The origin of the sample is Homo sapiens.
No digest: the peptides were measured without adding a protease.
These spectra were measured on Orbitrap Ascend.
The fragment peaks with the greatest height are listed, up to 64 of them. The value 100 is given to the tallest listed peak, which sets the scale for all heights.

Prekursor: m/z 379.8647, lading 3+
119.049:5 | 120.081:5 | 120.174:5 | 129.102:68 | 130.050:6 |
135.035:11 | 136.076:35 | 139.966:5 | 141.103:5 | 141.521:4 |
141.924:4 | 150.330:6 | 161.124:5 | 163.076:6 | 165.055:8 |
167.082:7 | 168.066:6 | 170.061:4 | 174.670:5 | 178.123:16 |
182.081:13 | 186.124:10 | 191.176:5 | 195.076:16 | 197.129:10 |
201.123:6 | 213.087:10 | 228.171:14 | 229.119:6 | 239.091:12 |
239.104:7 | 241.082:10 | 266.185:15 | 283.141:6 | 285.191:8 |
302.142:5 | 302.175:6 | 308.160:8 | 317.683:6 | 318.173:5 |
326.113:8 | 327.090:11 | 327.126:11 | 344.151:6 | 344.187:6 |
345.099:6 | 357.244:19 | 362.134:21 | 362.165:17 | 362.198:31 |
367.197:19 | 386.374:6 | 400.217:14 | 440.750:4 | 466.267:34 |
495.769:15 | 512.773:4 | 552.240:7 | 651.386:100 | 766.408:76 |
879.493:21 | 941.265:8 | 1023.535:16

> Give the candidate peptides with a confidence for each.
EELDGKVKGY
Certainty: 0.99
Other contenders: n/a

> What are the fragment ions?
mz,ion
136.076,imm. Y
182.081,y(1)
186.124,int(GK)
201.123,int(LD-CO)
228.171,int(KV)
229.119,int(LD)
239.104,y(2)
241.082,b(2)-H2O
285.191,int(GKV)
317.683,y(6)-NH3++
344.187,a(3)
367.197,y(3)
400.217,int(DGKV)
466.267,y(4)
495.769,y(9)-H2O++
651.386,y(6)
766.408,y(7)
879.493,y(8)

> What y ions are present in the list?
y1, y2, y3, y4, y6, y7 and y8.

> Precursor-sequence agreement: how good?
+0.8 ppm, based on a calculated m/z of 379.8644.